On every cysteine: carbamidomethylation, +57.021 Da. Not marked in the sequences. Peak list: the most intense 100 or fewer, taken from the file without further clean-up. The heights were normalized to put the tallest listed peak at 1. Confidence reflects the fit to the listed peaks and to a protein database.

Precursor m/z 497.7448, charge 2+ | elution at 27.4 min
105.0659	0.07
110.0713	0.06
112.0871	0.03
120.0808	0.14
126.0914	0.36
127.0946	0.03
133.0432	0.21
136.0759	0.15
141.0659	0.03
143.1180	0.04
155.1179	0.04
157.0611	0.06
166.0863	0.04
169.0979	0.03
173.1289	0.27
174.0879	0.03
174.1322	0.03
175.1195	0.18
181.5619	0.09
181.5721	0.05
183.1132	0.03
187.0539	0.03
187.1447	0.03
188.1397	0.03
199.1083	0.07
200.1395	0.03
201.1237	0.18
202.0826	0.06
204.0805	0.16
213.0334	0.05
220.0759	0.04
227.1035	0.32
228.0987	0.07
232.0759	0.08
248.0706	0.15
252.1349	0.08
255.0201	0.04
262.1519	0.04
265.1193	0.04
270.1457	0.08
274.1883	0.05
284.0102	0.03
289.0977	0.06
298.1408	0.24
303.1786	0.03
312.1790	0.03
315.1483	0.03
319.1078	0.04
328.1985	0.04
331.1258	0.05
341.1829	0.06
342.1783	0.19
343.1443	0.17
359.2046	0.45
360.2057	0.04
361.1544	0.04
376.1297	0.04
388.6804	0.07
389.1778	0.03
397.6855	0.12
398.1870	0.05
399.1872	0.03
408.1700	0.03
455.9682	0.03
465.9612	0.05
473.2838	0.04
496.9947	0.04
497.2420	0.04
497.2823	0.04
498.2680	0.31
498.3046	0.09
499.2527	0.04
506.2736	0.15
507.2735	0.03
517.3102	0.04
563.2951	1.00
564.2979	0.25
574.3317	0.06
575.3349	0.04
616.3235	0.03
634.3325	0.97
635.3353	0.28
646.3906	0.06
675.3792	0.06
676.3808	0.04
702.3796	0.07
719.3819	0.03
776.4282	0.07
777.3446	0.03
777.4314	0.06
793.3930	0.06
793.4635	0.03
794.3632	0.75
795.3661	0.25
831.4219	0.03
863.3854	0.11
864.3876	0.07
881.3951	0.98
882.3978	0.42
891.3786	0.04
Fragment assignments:
175.1195	y1
262.1519	y2
359.2046	y3
506.2736	y4
563.2951	y5
634.3325	y6
794.3632	y7
397.6855	y7 2+
881.3951	y8
201.1237	b2
361.1544	b3
342.1783	y3-NH3
616.3235	y6-H2O
388.6804	y7-H2O 2+
863.3854	y8-H2O
183.1132	b2-H2O
343.1443	b3-H2O
173.1289	a2
204.0805	internal CA-CO
220.0759	internal SC-CO
232.0759	internal CA
248.0706	internal SC
289.0977	internal CAG
319.1078	internal SCA
376.1297	internal SCAG
112.0871	immonium R-NH3
120.0808	immonium F
133.0432	immonium C(cam)
174.1322	a2 iso1
360.2057	y3 iso1
398.1870	y7 2+ iso1
507.2735	y4 iso1
564.2979	y5 iso1
635.3353	y6 iso1
795.3661	y7 iso1
864.3876	y8-H2O iso1
882.3978	y8 iso1
Proposed sequence: ISCAGFPSR
Certainty: 0.99
Modified residues: only the fixed ones | Molecular formula: C42H67N13O13S | Theoretical neutral mass: 993.4702 Da | Matched intensity: 67% | Bond coverage: 8 of 8 | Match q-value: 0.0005 | Observed mass: 993.475 Da | Residues whose order the peaks leave open: none

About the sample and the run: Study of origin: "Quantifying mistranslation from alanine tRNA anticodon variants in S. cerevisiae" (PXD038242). The sample comes from Saccharomyces cerevisiae. Conditions of this sample: material: cells; medium: medium lacking leucine and uracil. enzyme=trypsin. The spectra come from Orbitrap Eclipse, and fragmentation was by HCD.